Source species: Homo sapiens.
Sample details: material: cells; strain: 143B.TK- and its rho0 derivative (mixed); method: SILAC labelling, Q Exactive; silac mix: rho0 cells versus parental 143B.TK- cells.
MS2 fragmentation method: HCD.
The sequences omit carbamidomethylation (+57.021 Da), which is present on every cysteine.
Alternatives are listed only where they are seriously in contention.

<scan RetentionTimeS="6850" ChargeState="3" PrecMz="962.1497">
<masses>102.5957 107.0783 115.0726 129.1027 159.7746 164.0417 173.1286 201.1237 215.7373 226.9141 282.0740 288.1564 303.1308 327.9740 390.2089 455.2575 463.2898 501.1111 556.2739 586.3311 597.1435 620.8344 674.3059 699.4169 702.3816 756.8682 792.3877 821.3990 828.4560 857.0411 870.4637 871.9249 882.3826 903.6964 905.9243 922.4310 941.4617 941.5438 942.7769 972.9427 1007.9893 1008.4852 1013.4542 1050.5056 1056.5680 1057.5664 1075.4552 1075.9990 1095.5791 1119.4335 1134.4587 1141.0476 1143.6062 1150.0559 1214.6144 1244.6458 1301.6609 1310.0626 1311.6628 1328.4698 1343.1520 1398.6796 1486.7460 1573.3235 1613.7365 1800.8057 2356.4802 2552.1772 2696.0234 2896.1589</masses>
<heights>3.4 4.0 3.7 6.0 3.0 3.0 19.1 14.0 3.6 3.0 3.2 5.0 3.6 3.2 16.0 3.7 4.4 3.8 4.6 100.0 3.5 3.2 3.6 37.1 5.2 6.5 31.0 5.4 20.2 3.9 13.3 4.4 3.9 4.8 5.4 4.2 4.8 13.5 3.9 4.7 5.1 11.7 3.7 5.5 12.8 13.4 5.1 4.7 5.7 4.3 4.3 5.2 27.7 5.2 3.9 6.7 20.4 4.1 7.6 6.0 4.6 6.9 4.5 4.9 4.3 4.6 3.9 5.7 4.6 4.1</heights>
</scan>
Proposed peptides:
  SLSGASAKPAPQSSENAGTSDLELPVSQR (prob. 99%)
Mods: none | Monoisotopic mass: 2883.4210 Da | Matched intensity: 70% | Bonds covered: 16 of 28 | Source protein: Rho GTPase-activating protein 21 (ARHGAP21, Q5T5U3) | Position in protein: 684-712 | Protein's organism: Homo sapiens
Ion assignments: y3 +SQR 390.2089 | y5 +PV 586.3311 | y6 +L 699.4169 | y7 +E 828.4560 | y8 +L 941.5438 | y9 +D 1056.5680 | y10 +S 1143.6062 | y11 +T 1244.6458 | y12 +G 1301.6609 | y14 +NA 1486.7460 | y19^2 1007.9893 | b2 +SL 201.1237 | b3 +S 288.1564 | b8 702.3816 | b10 +PA 870.4637 | b12 +PQ 1095.5791 | b15 +SSE 1398.6796 | b16^2 +N 756.8682 | b17^2 +A 792.3877 | b24^2 1150.0559 | b7-H2O 556.2739 | b20-H2O^2 905.9243 | b24-H2O^2 1141.0476 | a2 173.1286 | int(QSS) 303.1308 | y19^2 13C 1008.4852 | y9 13C 1057.5664